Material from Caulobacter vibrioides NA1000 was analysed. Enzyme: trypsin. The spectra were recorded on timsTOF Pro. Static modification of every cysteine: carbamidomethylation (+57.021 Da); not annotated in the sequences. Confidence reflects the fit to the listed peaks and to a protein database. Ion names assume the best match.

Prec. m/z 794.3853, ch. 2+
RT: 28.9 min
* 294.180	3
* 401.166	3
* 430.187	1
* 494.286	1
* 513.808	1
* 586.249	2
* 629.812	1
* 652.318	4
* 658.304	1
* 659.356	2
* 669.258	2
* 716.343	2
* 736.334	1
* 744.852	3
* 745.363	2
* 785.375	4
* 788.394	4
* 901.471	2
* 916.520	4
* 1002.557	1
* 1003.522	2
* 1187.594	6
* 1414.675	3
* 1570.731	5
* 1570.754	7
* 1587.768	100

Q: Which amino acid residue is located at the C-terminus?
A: Lysine, i.e. K.

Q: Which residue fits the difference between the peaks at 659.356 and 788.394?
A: Between the peaks lies a gap of 129.038, matching glutamate (E), for which the residue mass is 129.043.

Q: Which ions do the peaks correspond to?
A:
- y2, 294.180
- b4, 401.166
- b6, 586.249
- y5, 659.356
- y12++, 716.343
- y13-NH3++, 736.334
- y13++, 744.852
- p-H2O++, 785.375
- y6, 788.394
- y7, 901.471
- y10, 1187.594
- p, 1587.768

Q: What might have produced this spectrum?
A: VGEDGQTIEHEVFK
Match probability: 0.99

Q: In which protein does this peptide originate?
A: Isocitrate dehydrogenase [NADP] (CCNA_02607, A0A0H3C9I5), residues 157 to 170.

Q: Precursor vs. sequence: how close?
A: Referenced to the computed m/z of 794.3861, the error is -1.0 ppm.

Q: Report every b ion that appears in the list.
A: b4 and b6.